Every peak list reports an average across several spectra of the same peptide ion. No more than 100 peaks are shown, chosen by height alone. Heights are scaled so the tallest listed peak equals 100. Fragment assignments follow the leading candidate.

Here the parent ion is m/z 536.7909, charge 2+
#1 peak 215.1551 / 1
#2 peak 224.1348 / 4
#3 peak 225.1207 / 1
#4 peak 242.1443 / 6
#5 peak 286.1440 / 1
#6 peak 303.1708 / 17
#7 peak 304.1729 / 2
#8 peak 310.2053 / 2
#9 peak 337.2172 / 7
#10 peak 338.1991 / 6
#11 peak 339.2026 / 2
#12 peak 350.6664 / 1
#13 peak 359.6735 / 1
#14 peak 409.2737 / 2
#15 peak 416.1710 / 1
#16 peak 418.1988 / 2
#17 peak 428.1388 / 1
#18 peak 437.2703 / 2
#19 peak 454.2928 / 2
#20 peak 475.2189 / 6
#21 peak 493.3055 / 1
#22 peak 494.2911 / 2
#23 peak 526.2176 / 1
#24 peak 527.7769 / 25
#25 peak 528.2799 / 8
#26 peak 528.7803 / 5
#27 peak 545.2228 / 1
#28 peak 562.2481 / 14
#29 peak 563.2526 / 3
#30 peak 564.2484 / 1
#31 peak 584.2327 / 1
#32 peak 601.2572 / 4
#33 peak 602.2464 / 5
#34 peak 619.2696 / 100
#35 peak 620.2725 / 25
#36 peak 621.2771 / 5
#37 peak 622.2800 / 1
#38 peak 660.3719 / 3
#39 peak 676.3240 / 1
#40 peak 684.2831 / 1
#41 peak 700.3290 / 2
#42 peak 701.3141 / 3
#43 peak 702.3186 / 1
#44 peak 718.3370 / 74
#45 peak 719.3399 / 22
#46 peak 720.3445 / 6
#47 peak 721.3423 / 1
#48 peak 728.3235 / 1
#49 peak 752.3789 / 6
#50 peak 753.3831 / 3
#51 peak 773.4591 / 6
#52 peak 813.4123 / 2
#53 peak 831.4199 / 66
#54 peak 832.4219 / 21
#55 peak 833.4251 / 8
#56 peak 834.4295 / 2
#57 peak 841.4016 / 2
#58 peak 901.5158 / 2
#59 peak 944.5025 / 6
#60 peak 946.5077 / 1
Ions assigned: 303.1708 y2, 418.1988 y3, 475.2189 y4, 562.2481 y5, 619.2696 y6, 718.3370 y7, 359.6735 y7^2, 831.4199 y8, 944.5025 y9, 242.1443 b2, 454.2928 b4, 286.1440 y2-NH3, 545.2228 y5-NH3, 601.2572 y6-H2O, 602.2464 y6-NH3, 700.3290 y7-H2O, 701.3141 y7-NH3, 350.6664 y7-H2O^2, 813.4123 y8-H2O, 224.1348 b2-H2O, 225.1207 b2-NH3, 337.2172 b3-H2O, 338.1991 b3-NH3, 437.2703 b4-NH3, 493.3055 b5-H2O, 494.2911 b5-NH3, 752.3789 b8-H2O, 527.7769 prec-H2O^2, 304.1729 y2 13C, 339.2026 b3-NH3 13C, 528.2799 prec-H2O^2 13C, 528.7803 prec-H2O^2 13C2, 563.2526 y5 13C, 564.2484 y5 13C2, 620.2725 y6 13C, 621.2771 y6 13C2, 622.2800 y6 13C3, 702.3186 y7-NH3 13C, 719.3399 y7 13C, 720.3445 y7 13C2, 721.3423 y7 13C3, 753.3831 b8-H2O 13C, 832.4219 y8 13C, 833.4251 y8 13C2, 834.4295 y8 13C3
Peptide: QIIVGSGDQR [99%]
Modifications: none; Chemical formula: C44H77N15O16; Calculated mass: 1071.5673 Da; Matched intensity: 95%; Order taken from the database: Q9-R10

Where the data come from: Biological source: Zea mays. Dissociation method: CID.